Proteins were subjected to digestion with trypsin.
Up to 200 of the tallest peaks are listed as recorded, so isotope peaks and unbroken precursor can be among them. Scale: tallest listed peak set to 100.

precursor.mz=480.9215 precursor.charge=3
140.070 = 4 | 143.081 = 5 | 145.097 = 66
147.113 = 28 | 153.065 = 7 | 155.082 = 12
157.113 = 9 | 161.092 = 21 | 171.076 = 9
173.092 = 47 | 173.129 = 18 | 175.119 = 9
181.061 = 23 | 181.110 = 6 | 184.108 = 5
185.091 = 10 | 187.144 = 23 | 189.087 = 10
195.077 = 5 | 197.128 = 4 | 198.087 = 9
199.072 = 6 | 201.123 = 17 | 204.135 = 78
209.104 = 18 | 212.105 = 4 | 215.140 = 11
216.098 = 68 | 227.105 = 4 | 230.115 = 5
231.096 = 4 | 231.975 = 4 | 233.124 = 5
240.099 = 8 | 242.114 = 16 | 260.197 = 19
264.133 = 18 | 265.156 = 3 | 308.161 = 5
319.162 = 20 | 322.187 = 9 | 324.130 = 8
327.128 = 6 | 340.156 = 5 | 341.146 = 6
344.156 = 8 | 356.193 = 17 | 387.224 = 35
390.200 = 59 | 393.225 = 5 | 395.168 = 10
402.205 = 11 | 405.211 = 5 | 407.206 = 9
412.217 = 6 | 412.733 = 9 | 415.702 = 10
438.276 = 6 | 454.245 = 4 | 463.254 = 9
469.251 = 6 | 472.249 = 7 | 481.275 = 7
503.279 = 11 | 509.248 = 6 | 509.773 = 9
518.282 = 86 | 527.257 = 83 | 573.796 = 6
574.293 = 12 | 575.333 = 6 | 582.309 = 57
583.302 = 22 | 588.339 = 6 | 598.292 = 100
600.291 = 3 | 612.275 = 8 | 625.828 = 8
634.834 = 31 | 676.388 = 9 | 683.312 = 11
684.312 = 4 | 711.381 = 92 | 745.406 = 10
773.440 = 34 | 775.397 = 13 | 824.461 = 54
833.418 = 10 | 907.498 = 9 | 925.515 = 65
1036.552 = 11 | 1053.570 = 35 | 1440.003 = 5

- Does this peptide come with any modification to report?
  No, none.

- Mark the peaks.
  y1+ 147.113; y2+ 204.135; y3+ 319.162; y4+ 390.200; y5+ 527.257; y5++ 264.133; y6+ 598.292; y7+ 711.381; y7++ 356.193; y8+ 824.461; y8++ 412.733; y9+ 925.515; y9++ 463.254; y10+ 1053.570; y12++ 634.834; b2+ 173.092; y5-H2O+ 509.248; y9-H2O+ 907.498; y10-NH3+ 1036.552; y10-H2O++ 518.282; y11-H2O++ 582.309; y12-H2O++ 625.828; b2-H2O+ 155.082; b3-H2O+ 242.114; a2+ 145.097; internal TS-CO 161.092; internal TS-H2O 171.076; internal AH-CO 181.110; internal TL-CO 187.144; internal TS 189.087; internal TL-H2O 197.128; internal SQ-H2O 198.087; internal AH 209.104; internal QT-H2O 212.105; internal TL 215.140; internal SQ 216.098; internal QT 230.115; internal LAH 322.187; internal HAD 324.130; internal SQQ 344.156; internal LAHA 393.225; internal AHAD 395.168

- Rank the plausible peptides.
  #1 ATSQQTLLAHADGK - 99%

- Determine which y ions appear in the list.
  y1, y2, y3, y4, y5, y6, y7, y8, y9, y10 and y12.

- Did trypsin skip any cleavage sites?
  There are none.

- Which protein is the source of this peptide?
  U1-type domain-containing protein (Q8LFS1), residues 104 to 117 (not unique: other genes encoding it, 1).